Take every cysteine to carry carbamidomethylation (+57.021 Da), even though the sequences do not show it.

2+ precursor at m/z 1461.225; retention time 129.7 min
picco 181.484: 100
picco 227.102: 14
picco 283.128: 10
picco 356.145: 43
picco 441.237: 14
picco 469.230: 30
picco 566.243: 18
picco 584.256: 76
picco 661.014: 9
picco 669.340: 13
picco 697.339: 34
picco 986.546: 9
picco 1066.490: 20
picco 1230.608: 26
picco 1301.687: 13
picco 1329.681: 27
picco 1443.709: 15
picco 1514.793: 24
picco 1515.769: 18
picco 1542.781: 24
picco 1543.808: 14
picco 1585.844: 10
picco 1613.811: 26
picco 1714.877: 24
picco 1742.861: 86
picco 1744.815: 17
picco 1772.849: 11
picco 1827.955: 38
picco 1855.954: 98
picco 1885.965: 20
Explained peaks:
283.128,y2
1066.490,y9
1230.608,b10
1329.681,b11
1443.709,b12
1542.781,b13
1613.811,b14
1742.861,b15
1855.954,b16
1301.687,a11
1514.793,a13
1714.877,a15
1827.955,a16
356.145,int. PEE
469.230,int. ELPE
584.256,int. PEEID
697.339,int. PEEIDI
Call: ILNDVQDRFEVNVAELPEEIDISTY (confidence 0.90)
PTMs: none | Elemental formula: C129H201N31O46 | Calculated monoisotopic mass: 2920.4342 Da | Intensity explained: 70% | Bonds covered: 8 of 24 | Protein match: ATP-dependent RNA helicase DDX39A (DDX39A, O00148) | Residues: 398-422 | Peptide ends: one end was not made by the enzyme

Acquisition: Organism(s): Homo sapiens. Proteolytic enzyme: trypsin. Acquisition instrument: Orbitrap Eclipse.